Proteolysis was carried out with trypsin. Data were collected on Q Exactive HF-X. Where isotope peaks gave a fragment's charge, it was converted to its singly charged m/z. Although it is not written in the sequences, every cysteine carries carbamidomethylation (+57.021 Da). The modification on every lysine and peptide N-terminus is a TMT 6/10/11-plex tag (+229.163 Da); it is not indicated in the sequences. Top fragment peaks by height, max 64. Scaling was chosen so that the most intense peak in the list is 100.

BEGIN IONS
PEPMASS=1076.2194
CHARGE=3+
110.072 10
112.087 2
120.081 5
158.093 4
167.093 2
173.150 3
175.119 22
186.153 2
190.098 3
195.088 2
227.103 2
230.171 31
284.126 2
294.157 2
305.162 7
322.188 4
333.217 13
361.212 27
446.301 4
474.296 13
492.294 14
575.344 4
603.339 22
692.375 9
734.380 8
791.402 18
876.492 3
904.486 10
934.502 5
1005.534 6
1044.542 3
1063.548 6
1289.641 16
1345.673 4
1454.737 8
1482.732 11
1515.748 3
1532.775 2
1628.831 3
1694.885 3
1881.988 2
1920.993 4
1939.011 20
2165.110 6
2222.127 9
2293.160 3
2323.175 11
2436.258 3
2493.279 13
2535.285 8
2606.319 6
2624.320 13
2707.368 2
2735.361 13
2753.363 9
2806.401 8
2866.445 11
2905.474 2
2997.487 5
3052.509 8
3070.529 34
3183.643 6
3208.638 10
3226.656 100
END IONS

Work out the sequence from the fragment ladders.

The precursor, m/z 1076.2194 with charge state 3+, has neutral mass 3225.636 Da.

y series (read from the C-terminus; start 19.018, water plus a proton):
y1 175.119: +156.101 = R
y2 322.188: +147.069 = F
y4 492.294: +170.106 = a gap that could be A + V, or G + L/I
y6 692.375: +200.081 = a gap that could be A + E
y8 934.502: +242.127 = a gap that could be E + L/I
y9 1063.548: +129.046 = E
y11 1289.641: +226.093 = a gap that could be E + P
y13 1532.775: +243.134 = a gap that could be R + S
y? 1881.988: +349.213 = an unassigned stretch
y? 1939.011: +57.023 = G
y? 2165.110: +226.099 = a gap that could be E + P
y? 2222.127: +57.017 = G
y? 2323.175: +101.048 = T
y? 2436.258: +113.083 = L/I
y? 2493.279: +57.021 = G
y? 2624.320: +131.041 = M
y? 2753.363: +129.043 = E
y? 2866.445: +113.082 = L/I
Gap from the last y ion to MH+: 360.20 = M with the terminal +229.16

Take a proton (1.007) as the start and read the b series from the N-terminus:
b1 361.212: +360.205 = M with the terminal +229.16
b2 474.296: +113.084 = L/I
b3 603.339: +129.043 = E
b4 734.380: +131.041 = M
b5 791.402: +57.022 = G
b6 904.486: +113.084 = L/I
b7 1005.534: +101.048 = T
b? 1345.673: +340.139 = an unassigned stretch
b? 1482.732: +137.059 = H
b? 1694.885: +212.153 = a gap that could be L/I + V
b? 2293.160: +598.275 = an unassigned stretch
b? 2535.285: +242.125 = a gap that could be E + L/I
b? 2606.319: +71.034 = A
b? 2735.361: +129.042 = E
b? 2806.401: +71.040 = A
b? 2905.474: +99.073 = V
Gap between the last b ion and the whole peptide (MH+, less water): 303.16 = a gap that could be F + R

Combined: MLEMGLTG<226.099>GH<212.153><243.134><226.093>E<242.125>AEAVFR. These steps give only the mass of each gap. Each L may be isoleucine.

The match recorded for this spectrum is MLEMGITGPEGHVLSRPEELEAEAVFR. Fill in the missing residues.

226.099: PE, 226.095 by calculation
212.153: VL, 212.152 by calculation
243.134: SR, 243.133 by calculation
226.093: PE, 226.095 by calculation
242.125: LE, 242.127 by calculation
Calculated mass 3225.637 Da; observed 3225.636 Da.

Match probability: 99%
Assigned peaks: 110.07 imm(H), 112.09 imm(R-NH3), 120.08 imm(F), 158.09 y1-NH3, 167.09 internal-GH-CO, 175.12 y1, 195.09 internal-GH, 227.10 internal-PE, 230.17 intact tag, 284.13 internal-GPE, 294.16 internal-GHV, 305.16 y2-NH3, 322.19 y2, 333.22 a1, 361.21 b1, 446.30 a2, 474.30 b2, 492.29 y4, 575.34 a3, 603.34 b3, 692.38 y6, 734.38 b4, 791.40 b5, 876.49 a6, 904.49 b6, 934.50 y8, 1005.53 b7, 1044.54 b8-H2O, 1063.55 y9, 1289.64 y11, 1345.67 b11, 1454.74 a12, 1482.73 b12, 1515.75 y13-NH3, 1532.78 y13, 1628.83 y14-NH3, 1694.89 b14, 1881.99 y16, 1920.99 b16-NH3, 1939.01 y17, 2165.11 y19, 2222.13 y20, 2293.16 b19, 2323.18 y21, 2436.26 y22, 2493.28 y23, 2535.29 b21, 2606.32 b22, 2624.32 y24, 2707.37 a23, 2735.36 b23, 2753.36 y25, 2806.40 b24, 2866.45 y26, 2905.47 b25, 3226.66 parent